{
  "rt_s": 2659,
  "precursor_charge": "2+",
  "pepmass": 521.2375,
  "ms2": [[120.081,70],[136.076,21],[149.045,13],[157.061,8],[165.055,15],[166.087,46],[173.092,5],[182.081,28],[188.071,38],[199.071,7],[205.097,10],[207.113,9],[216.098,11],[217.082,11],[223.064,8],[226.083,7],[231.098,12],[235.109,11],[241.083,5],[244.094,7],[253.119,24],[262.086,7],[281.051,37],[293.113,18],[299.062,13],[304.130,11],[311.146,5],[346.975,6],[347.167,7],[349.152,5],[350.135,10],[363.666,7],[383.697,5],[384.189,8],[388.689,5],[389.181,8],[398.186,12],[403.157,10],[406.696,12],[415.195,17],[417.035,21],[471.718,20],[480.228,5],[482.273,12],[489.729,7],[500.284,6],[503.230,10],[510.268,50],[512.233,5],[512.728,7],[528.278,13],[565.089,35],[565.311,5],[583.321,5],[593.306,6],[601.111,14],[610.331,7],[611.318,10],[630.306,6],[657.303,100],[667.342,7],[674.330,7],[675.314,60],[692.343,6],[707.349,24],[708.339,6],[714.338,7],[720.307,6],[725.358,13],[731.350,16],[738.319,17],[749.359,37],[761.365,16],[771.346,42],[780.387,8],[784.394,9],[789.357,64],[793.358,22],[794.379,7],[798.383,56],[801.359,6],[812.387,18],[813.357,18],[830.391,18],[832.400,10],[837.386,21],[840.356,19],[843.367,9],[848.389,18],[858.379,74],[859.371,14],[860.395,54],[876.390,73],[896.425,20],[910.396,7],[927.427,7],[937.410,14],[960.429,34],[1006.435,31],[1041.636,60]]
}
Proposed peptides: {"EERIM[Oxidation]NSF": "99%"}
PTMs: oxidation on M5
Calculated mass: 1040.4597 Da
Precursor mass error: +0.7 ppm
Share of listed intensity explained: 41%
Backbone bonds with an ion: 5 of 7
Taxon: Homo sapiens
Order not shown by the fragments: E1-R3
Assigned peaks: 166.087 is y1 | 253.119 is y2 | 415.195 is b3 | 528.278 is b4 | 675.314 is b5 | 789.357 is b6 | 876.390 is b7 | 235.109 is y2-H2O | 349.152 is y3-H2O | 350.135 is y3-NH3 | 241.083 is b2-H2O | 510.268 is b4-H2O | 611.318 is b5-CH4SO | 657.303 is b5-H2O | 725.358 is b6-CH4SO | 771.346 is b6-H2O | 812.387 is b7-CH4SO | 858.379 is b7-H2O | 231.098 is a2 | 500.284 is a4 | 761.365 is a6 | 848.389 is a7 | 512.233 is parent-H2O²⁺ | 512.728 is parent-NH3²⁺ | 120.081 is imm. F

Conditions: Derived from Homo sapiens. Experimental condition: material: primary tumor tissue (large intestine); clinical group: colorectal adenocarcinoma; extract: HLA class I peptides (W6/32 immunoprecipitation). No protease digestion was performed before the peptides were measured. The measurements were made on Orbitrap Ascend.